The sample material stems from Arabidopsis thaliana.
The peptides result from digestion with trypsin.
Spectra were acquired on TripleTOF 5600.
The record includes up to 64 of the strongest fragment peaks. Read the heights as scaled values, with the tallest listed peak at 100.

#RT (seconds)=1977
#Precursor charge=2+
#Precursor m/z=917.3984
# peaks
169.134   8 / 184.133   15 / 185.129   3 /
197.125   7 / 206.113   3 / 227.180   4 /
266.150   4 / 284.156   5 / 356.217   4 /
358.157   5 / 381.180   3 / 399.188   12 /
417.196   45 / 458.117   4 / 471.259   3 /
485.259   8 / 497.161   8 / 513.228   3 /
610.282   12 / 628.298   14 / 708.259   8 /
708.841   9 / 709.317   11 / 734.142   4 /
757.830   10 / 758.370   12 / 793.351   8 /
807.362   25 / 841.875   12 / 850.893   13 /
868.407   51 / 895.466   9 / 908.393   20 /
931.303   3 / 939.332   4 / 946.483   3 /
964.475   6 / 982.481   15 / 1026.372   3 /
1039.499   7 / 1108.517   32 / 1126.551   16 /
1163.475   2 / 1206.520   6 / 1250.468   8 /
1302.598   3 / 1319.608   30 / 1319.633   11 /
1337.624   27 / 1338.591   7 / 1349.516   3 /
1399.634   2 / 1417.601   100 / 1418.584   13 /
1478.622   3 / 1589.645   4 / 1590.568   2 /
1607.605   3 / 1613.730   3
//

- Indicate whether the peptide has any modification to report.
  Yes (phosphorylation on S11).

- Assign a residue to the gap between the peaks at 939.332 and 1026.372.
  Delta = 87.040; match: serine (S) (residue mass 87.032).

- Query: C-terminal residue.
  D (aspartate).

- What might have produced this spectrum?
  LIEEVSHSSGS(+79.97)PNPVSD
Match probability: 0.99
Competing matches: none close

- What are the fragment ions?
  - 417.196: y4
- 628.298: y6
- 939.332: y9
- 1026.372: y10
- 1250.468: y12
- 1349.516: y13
- 1607.605: y15
- 227.180: b2
- 356.217: b3
- 485.259: b4
- 895.466: b8
- 982.481: b9
- 1039.499: b10
- 1206.520: b11
- 1417.601: b13
- 709.317: b13++
- 757.830: b14++
- 1613.730: b15
- 807.362: b15++
- 850.893: b16++
- 399.188: y4-H2O
- 513.228: y5-H2O
- 610.282: y6-H2O
- 1590.568: y15-NH3
- 964.475: b9-H2O
- 1108.517: b11-H3PO4
- 1319.633: b13-H3PO4
- 708.841: b14-H3PO4++
- 758.370: b15-H3PO4++
- 841.875: b16-H2O++
- 868.407: precursor-H3PO4++
- 908.393: precursor-H2O++

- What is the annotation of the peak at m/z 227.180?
  That peak, m/z 227.180, is b2: the first 2 residues (LI), charge 1+.

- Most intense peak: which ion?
  The peak at m/z 1417.601 is assigned to b13, which represents the first 13 residues (LIEEVSHSSGSPN), charge 1+.